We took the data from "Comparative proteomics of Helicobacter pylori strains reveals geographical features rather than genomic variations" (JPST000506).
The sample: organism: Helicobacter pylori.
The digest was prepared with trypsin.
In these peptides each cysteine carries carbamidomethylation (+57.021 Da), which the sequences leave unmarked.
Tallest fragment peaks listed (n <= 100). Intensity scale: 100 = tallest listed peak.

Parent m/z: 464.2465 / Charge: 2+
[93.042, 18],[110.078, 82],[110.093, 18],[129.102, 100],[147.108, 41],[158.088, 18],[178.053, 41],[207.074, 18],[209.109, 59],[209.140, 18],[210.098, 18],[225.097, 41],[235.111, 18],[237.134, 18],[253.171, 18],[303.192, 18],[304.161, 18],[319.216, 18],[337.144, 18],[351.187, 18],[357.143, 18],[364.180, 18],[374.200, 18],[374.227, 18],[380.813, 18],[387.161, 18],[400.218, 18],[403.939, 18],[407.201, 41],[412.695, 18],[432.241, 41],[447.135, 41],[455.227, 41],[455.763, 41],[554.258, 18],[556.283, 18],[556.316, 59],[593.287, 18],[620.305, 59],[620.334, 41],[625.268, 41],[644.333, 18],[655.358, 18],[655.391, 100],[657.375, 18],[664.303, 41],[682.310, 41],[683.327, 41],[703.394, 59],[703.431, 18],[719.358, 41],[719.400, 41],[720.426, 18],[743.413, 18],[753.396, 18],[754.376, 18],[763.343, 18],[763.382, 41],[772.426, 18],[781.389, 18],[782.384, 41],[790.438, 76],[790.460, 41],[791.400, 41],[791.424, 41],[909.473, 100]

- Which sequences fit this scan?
  #1 HSSIEAGVK (high)

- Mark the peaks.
  129.102 is y1-H2O+; 147.108 is y1+; 225.097 is b2+; 303.192 is y3+; 374.227 is y4+; 407.201 is b4-H2O+; 455.227 is prec-H2O++; 554.258 is b5+; 625.268 is b6+; 664.303 is b7-H2O+; 682.310 is b7+; 703.394 is y7+; 763.382 is b8-H2O+; 772.426 is y8-H2O+; 781.389 is b8+; 790.438 is y8+

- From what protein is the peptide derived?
  Outer membrane protein (EGW01_06945, A0A2A6SR89, Helicobacter pylori), residues 201 to 209; it is shared, with other genes numbering 37.